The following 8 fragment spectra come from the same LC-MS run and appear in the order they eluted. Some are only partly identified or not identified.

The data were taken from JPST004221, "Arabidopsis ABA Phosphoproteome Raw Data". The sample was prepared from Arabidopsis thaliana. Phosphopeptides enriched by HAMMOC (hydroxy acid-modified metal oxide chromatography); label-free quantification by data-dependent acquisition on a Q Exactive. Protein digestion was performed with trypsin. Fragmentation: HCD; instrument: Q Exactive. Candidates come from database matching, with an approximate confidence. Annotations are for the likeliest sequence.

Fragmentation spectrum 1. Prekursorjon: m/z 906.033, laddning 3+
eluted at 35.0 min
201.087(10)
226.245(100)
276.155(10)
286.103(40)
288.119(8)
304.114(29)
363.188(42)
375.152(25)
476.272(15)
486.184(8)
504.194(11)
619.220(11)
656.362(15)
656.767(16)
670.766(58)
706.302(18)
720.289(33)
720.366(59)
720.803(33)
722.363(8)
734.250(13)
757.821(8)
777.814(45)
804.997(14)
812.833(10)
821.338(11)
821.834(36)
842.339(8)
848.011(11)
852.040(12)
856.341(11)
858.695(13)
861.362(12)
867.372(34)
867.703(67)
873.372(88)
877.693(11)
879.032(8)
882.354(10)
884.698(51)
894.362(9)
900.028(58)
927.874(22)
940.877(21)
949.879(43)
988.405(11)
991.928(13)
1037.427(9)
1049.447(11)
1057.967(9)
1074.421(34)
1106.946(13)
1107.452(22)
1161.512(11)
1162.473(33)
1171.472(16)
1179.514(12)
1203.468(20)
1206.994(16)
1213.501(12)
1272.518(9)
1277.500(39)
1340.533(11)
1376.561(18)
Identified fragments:
276.155: y2
363.188: y3
476.272: y4
720.366: y6
988.405: y8
1162.473: y10
1277.500: y11
1376.561: y12
821.834: y14(2+)
927.874: y16(2+)
991.928: y17(2+)
1049.447: y18(2+)
1106.946: y19(2+)
1171.472: y20(2+)
1206.994: y21(2+)
804.997: y21(3+)
848.011: y22(3+)
304.114: b3
375.152: b4
504.194: b5
619.220: b6
734.250: b7
1074.421: b10
1203.468: b11
1340.533: b12
670.766: b12(2+)
777.814: b14(2+)
821.338: b15(2+)
656.362: y6-CH4SO
1179.514: y11-H3PO4
1213.501: y11-CH4SO
812.833: y14-H2O(2+)
1057.967: y19-H3PO4(2+)
286.103: b3-H2O
486.184: b5-H2O
856.341: b16-NH3(2+)
949.879: b18-H3PO4(2+)
873.372: prec-H3PO4(3+)
884.698: prec-CH4SO(3+)
900.028: prec-H2O(3+)
201.087: internal EA
288.119: internal SEA
1107.452: y19(2+) 13C
Best hit: SSEAEDDKPDEHVDSSTS(ph)PM(ox)LSEK - 85%; alternatively SSEAEDDKPDEHVDSST(ph)SPM(ox)LSEK - 10%
Localization is not certain.
Modified residues: phosphorylation on S18 and oxidation on M20
Formula: C105H167N28O52PS
Monoisotopic mass: 2715.0742 Da
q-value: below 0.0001

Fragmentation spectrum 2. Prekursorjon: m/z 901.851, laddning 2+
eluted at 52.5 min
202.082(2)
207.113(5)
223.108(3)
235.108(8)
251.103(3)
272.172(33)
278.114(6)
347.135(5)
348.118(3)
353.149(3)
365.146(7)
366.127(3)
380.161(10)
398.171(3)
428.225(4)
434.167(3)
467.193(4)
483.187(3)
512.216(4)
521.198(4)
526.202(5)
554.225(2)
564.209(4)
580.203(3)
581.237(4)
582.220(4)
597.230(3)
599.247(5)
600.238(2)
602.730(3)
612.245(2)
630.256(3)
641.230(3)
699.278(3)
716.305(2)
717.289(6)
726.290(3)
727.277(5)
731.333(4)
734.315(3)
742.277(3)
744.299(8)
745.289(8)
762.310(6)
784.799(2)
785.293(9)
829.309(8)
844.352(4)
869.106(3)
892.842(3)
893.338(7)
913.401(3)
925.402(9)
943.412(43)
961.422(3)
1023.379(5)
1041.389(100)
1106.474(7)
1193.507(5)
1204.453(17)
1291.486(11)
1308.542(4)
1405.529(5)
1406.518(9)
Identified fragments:
272.172: y2
526.202: y4
641.230: y5
742.277: y6
829.309: y7
1041.389: y9
521.198: y9(2+)
1204.453: y10
602.730: y10(2+)
1291.486: y11
1405.529: y12
784.799: y13(2+)
235.108: b2
398.171: b3
512.216: b4
599.247: b5
762.310: b6
428.225: y4-H3PO4
731.333: y7-H3PO4
943.412: y9-H3PO4
1023.379: y9-H2O
1106.474: y10-H3PO4
1193.507: y11-H3PO4
380.161: b3-H2O
581.237: b5-H2O
582.220: b5-NH3
744.299: b6-H2O
745.289: b6-NH3
207.113: a2
734.315: a6
892.842: prec-H2O(2+)
893.338: prec-NH3(2+)
202.082: internal NS
223.108: internal SY-CO
251.103: internal SY
278.114: internal YN
347.135: internal SYN-H2O
365.146: internal SYN
Best hit: FSYNSYPDSTDSS(ph)PR - 90%; alternatively FSYNSYPDSTDS(ph)SPR - 10%
Localization is not certain.
Modified residues: phosphorylation on S13
Formula: C74H104N19O32P
Monoisotopic mass: 1801.6832 Da
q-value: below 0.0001

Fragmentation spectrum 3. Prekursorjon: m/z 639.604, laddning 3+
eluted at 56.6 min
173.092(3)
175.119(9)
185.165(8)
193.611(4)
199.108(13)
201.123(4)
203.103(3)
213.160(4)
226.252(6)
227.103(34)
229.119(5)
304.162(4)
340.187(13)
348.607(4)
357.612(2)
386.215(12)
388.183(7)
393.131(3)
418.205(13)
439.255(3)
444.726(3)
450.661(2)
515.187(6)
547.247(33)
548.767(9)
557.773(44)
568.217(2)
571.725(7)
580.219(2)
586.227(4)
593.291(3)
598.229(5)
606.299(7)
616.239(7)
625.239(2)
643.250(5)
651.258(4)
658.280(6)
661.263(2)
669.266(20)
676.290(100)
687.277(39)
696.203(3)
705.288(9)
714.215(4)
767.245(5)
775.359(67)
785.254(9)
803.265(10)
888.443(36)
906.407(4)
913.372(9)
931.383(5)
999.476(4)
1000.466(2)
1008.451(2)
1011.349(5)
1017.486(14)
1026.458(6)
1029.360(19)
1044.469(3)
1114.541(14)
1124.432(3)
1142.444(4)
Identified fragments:
175.119: y1
304.162: y2
418.205: y3
547.247: y4
676.290: y5
775.359: y6
388.183: y6(2+)
888.443: y7
444.726: y7(2+)
1017.486: y8
1114.541: y9
557.773: y9(2+)
593.291: y10(2+)
203.103: b2
803.265: b7
1029.360: b9
1142.444: b10
658.280: y5-H2O
999.476: y8-H2O
1000.466: y8-NH3
548.767: y9-H2O(2+)
714.215: b6-H2O
705.288: b7-H3PO4
785.254: b7-H2O
931.383: b9-H3PO4
1011.349: b9-H2O
1044.469: b10-H3PO4
1124.432: b10-H2O
173.092: internal TA
185.165: internal LV-CO
199.108: internal PE-CO
201.123: internal VE-CO
213.160: internal LV
227.103: internal PE
229.119: internal VE
340.187: internal PEL
439.255: internal PELV
Best hit: TTS(ph)C(cam)TTAPELVEENER - 70%; alternatively TTSC(cam)T(ph)TAPELVEENER - 15%
Localization is not certain.

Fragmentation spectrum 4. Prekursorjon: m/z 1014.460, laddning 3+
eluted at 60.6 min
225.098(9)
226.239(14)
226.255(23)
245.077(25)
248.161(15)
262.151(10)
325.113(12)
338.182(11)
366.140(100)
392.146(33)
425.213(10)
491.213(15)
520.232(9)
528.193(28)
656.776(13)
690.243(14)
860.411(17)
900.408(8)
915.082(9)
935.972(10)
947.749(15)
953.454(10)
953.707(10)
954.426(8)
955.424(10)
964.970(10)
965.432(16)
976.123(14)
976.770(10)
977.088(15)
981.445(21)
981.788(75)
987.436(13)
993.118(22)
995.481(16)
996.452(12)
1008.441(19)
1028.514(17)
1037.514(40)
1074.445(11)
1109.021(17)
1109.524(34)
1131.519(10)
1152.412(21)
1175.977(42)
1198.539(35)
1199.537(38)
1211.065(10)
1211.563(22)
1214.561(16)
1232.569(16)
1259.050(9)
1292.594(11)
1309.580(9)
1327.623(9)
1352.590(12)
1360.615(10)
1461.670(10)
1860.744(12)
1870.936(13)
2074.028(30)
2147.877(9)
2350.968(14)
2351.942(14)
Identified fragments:
262.151: y2
520.232: y4
860.411: y7
656.776: y11(2+)
1352.590: y24(2+)
947.749: y25(3+)
338.182: b3
425.213: b4
900.408: b9
1028.514: y9-H3PO4
1214.561: y11-H3PO4
995.481: b10-H2O
981.788: prec-H3PO4(3+)
993.118: prec-CH4SO(3+)
1008.441: prec-H2O(3+)
Best hit: ISHSTGSETLDQNM(ox)VLGEVS(ph)PKDEESR - 90%
Modified residues: oxidation on M14 and phosphorylation on S20
Formula: C120H198N35O53PS
Monoisotopic mass: 3040.3333 Da
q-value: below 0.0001

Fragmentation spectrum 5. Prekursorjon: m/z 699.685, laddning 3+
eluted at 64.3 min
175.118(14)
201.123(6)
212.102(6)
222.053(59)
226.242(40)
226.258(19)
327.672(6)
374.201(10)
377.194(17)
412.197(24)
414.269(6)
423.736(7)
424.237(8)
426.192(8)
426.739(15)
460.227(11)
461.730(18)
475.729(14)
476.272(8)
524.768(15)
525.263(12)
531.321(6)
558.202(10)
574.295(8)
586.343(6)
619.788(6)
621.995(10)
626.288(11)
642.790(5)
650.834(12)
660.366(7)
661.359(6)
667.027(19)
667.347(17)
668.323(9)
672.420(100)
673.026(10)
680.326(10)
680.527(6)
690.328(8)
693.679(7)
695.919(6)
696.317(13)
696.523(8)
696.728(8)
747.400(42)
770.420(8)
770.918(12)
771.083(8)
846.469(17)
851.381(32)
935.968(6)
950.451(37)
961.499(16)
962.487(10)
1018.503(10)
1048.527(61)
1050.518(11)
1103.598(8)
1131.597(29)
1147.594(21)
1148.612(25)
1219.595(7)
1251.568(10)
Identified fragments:
175.118: y1
531.321: y4
660.366: y5
747.400: y6
374.201: y6(2+)
846.469: y7
423.736: y7(2+)
961.499: y8
1048.527: y9
524.768: y9(2+)
1147.594: y10
574.295: y10(2+)
770.420: y14(2+)
558.202: b4
851.381: b7
426.192: b7(2+)
950.451: b8
475.729: b8(2+)
525.263: b9(2+)
1251.568: b11
626.288: b11(2+)
460.227: b4-H3PO4
327.672: b6-H3PO4(2+)
426.739: b8-H3PO4(2+)
476.272: b9-H3PO4(2+)
667.027: prec-H3PO4(3+)
693.679: prec-H2O(3+)
770.918: y14(2+) 13C
Best hit: YARS(ph)PPVVVSDVSEDKLR - 99%
Modified residues: phosphorylation on S4
Formula: C88H146N25O32P
Monoisotopic mass: 2096.0303 Da

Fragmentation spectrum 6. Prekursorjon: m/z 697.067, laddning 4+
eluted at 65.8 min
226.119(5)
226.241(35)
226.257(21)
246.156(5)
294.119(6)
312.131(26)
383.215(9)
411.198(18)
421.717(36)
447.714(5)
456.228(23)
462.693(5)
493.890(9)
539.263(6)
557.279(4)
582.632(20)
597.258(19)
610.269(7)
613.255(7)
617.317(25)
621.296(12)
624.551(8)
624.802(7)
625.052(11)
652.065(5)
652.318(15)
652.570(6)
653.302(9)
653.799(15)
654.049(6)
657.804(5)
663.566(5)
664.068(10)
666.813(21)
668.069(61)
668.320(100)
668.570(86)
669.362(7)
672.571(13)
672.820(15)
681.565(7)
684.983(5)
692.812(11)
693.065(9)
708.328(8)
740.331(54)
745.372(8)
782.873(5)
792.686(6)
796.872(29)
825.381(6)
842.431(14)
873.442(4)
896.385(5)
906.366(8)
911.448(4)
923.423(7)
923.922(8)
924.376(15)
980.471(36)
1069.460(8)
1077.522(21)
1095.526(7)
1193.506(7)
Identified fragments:
246.156: y2
383.215: y3
617.317: y5
745.372: y6
842.431: y7
421.717: y7(2+)
1193.506: y10
597.258: y10(2+)
653.799: y11(2+)
621.296: y16(3+)
825.381: y22(3+)
312.131: b3
411.198: b4
613.255: b6
924.376: b9
462.693: b9(2+)
610.269: b12(2+)
666.813: b13(2+)
740.331: b14(2+)
493.890: b14(3+)
796.872: b15(2+)
911.448: y8-H3PO4
456.228: y8-H3PO4(2+)
1095.526: y10-H3PO4
294.119: b3-H2O
906.366: b9-H2O
657.804: b13-H2O(2+)
923.423: b18-H3PO4(2+)
896.385: a9
672.571: prec-H3PO4(4+)
692.812: prec-NH3(4+)
226.119: internal PQ
668.320: internal PQSFHA
669.362: internal PPTLM(ox)I
672.820: prec-H3PO4(4+) 13C
693.065: prec-NH3(4+) 13C
923.922: b18-H3PO4(2+) 13C
Best hit: SSHVSDSSHPPTLM(ox)IPSS(ph)PQSFHAR - 98%
Modified residues: oxidation on M14 and phosphorylation on S18
Formula: C115H178N35O42PS
Monoisotopic mass: 2784.2327 Da
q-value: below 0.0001

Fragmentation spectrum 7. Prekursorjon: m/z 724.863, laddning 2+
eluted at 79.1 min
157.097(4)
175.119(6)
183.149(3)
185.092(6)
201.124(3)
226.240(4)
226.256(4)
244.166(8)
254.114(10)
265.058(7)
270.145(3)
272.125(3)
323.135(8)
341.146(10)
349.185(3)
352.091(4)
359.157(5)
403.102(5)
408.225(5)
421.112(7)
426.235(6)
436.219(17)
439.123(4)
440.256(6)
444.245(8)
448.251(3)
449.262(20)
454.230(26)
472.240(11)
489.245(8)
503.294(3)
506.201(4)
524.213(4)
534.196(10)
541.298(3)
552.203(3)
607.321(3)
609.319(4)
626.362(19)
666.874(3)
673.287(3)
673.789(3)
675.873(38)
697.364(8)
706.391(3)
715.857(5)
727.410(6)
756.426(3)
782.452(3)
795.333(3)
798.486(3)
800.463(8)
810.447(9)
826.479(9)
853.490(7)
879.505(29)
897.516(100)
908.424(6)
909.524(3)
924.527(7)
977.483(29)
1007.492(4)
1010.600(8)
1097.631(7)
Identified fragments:
175.119: y1
503.294: y4
800.463: y7
897.516: y8
449.262: y8(2+)
1010.600: y9
1097.631: y10
265.058: b2
352.091: b3
439.123: b4
552.203: b5
782.452: y7-H2O
879.505: y8-H2O
440.256: y8-H2O(2+)
254.114: b3-H3PO4
341.146: b4-H3PO4
421.112: b4-H2O
454.230: b5-H3PO4
534.196: b5-H2O
524.213: a5
675.873: prec-H3PO4(2+)
715.857: prec-H2O(2+)
157.097: internal PS-CO
185.092: internal PS
201.124: internal SL
272.125: internal PSS
Best hit: S(ph)PSSLPPSLSLQR - 70%; alternatively SPS(ph)SLPPSLSLQR - 30%
Localization is not certain.

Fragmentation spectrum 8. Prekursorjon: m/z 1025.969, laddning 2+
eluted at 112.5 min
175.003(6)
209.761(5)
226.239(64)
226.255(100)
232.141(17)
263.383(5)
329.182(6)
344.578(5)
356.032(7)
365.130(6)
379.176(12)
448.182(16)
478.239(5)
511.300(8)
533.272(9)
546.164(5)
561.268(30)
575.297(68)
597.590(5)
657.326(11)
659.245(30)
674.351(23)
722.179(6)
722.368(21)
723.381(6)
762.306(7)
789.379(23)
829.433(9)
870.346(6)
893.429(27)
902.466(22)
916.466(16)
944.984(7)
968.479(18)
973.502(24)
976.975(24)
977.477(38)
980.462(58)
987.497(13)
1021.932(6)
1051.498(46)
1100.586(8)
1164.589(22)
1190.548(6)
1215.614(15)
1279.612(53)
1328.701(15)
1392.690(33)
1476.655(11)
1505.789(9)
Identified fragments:
232.141: y2
379.176: y3
478.239: y4
575.297: y5
722.368: y6
893.429: y8
980.462: y9
1051.498: y10
1164.589: y11
1279.612: y12
1392.690: y13
1505.789: y14
546.164: b4
659.245: b5
1476.655: b13
511.300: y5-CH4SO
829.433: y8-CH4SO
916.466: y9-CH4SO
987.497: y10-CH4SO
1100.586: y11-CH4SO
1215.614: y12-CH4SO
1328.701: y13-CH4SO
448.182: b4-H3PO4
561.268: b5-H3PO4
674.351: b6-H3PO4
789.379: b7-H3PO4
902.466: b8-H3PO4
973.502: b9-H3PO4
976.975: prec-H3PO4(2+)
329.182: internal TNL
977.477: prec-H3PO4(2+) 13C
Best hit: S(ph)YTNLLDLASGNFPVM(ox)GR - 85%; alternatively SYT(ph)NLLDLASGNFPVM(ox)GR - 15%
Localization is not certain.
Modified residues: phosphorylation on S1 and oxidation on M16
Formula: C86H136N23O31PS
Monoisotopic mass: 2049.9231 Da
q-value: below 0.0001